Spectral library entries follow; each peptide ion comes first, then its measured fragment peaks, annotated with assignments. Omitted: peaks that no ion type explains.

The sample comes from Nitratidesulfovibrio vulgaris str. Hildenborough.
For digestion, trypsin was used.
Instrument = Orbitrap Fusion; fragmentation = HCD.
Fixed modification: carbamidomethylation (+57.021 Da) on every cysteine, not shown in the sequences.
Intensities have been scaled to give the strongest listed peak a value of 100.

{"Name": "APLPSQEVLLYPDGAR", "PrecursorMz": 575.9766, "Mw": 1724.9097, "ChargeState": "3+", "moz": [136.076, 175.120, 258.133, 303.179, 418.206, 442.195, 515.258, 654.347, 678.323, 723.369, 791.409, 822.441, 904.491, 935.522, 1048.611], "h": [84.3, 6.8, 38.4, 34.7, 8.8, 7.6, 100.0, 21.5, 42.4, 23.1, 28.0, 31.2, 7.3, 34.2, 9.7], "label": ["imm Y", "y1", "y5^2", "y3", "y4", "int(PSQE)", "y5", "int(PSQEVL)", "y6", "b7", "y7", "b8", "y8", "b9", "b10"]}
Chance of being right: 99%